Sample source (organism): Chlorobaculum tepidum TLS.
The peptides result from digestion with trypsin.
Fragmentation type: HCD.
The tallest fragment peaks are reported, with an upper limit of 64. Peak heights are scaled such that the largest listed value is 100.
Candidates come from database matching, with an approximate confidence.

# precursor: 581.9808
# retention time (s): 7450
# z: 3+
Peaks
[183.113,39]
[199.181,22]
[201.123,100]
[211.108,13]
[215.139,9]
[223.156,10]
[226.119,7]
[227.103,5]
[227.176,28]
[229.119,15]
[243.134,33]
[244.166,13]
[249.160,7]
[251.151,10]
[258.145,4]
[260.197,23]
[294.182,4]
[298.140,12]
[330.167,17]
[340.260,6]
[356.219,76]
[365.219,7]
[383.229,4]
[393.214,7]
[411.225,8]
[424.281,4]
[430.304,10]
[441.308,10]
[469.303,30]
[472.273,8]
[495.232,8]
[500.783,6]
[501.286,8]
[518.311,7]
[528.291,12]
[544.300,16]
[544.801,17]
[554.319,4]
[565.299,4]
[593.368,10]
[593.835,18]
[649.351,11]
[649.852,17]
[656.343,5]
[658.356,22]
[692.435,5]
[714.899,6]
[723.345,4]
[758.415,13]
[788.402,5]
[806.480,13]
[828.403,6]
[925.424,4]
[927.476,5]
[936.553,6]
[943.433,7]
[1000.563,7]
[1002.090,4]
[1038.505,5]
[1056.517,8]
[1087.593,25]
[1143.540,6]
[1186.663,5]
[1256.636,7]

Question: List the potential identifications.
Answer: EVSLEVSGHNVYGILK
Confidence: secure, 99%

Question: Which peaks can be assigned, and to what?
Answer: 199.181 -> internal IL-CO, 201.123 -> a2+, 211.108 -> b2-H2O+, 215.139 -> internal LE-CO, 227.176 -> internal IL, 229.119 -> b2+, 243.134 -> internal LE, 260.197 -> y2+, 298.140 -> b3-H2O+, 330.167 -> internal SLE, 411.225 -> b4-H2O+, 430.304 -> y4+, 472.273 -> y8++, 500.783 -> y9++, 544.300 -> y10++, 544.801 -> y10++ M+1, 593.368 -> y5+, 593.835 -> y11++, 649.351 -> y12-H2O++, 649.852 -> y12-H2O++ M+1, 658.356 -> y12++, 692.435 -> y6+, 714.899 -> y13++, 758.415 -> y14++, 806.480 -> y7+, 1000.563 -> y9+, 1087.593 -> y10+, 1186.663 -> y11+

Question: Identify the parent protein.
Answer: Peptide chain release factor 1 (prfA, Q8KG45), residues 161 to 176.

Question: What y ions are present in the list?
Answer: y2, y4, y5, y6, y7, y8, y9, y10, y11, y12, y13 and y14.